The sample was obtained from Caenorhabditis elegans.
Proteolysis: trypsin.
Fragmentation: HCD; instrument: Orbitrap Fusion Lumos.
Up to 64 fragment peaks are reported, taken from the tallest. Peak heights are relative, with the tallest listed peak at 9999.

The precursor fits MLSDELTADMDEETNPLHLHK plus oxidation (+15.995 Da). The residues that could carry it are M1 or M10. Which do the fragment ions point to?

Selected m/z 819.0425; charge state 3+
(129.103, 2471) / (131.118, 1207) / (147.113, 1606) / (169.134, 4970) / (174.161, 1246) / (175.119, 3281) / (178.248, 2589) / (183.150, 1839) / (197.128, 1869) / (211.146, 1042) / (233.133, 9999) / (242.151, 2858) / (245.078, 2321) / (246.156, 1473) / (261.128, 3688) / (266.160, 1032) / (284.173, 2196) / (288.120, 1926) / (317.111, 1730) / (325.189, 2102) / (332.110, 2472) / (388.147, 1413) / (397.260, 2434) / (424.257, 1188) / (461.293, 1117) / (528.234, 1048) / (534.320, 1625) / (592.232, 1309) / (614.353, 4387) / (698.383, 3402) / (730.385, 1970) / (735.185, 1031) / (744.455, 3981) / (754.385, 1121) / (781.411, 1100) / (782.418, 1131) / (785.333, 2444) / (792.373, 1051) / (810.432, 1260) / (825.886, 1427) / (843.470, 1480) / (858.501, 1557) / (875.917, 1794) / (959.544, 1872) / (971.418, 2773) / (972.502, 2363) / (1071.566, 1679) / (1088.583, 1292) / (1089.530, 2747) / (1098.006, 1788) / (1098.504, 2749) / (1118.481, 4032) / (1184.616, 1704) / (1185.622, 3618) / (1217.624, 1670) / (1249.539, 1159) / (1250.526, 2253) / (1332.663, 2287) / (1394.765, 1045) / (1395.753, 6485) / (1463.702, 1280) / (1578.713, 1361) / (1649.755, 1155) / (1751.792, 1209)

The signal assigned to b2 at 261.128, y15++ at 875.917 and y19++ at 1098.006 is compatible with M1 and not with M10. Modified at M1: M(+15.99)LSDELTADMDEETNPLHLHK.

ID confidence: confident
Peaks accounted for:
129.103 y1-H2O
147.113 y1
197.128 b2-CH4SO
233.133 a2
261.128 b2
284.173 y2
288.120 internal TAD
325.189 internal NPL
332.110 internal SDE
397.260 y3
461.293 internal PLHL
528.234 b5-CH4SO
534.320 y4
592.232 b5
744.455 y6
858.501 y7
875.917 y15++
959.544 y8
1071.566 y9-NH3
1088.583 y9
1098.006 y19++
1098.504 y19++ iso1
1217.624 y10
1332.663 y11
1463.702 y12
1578.713 y13
1649.755 y14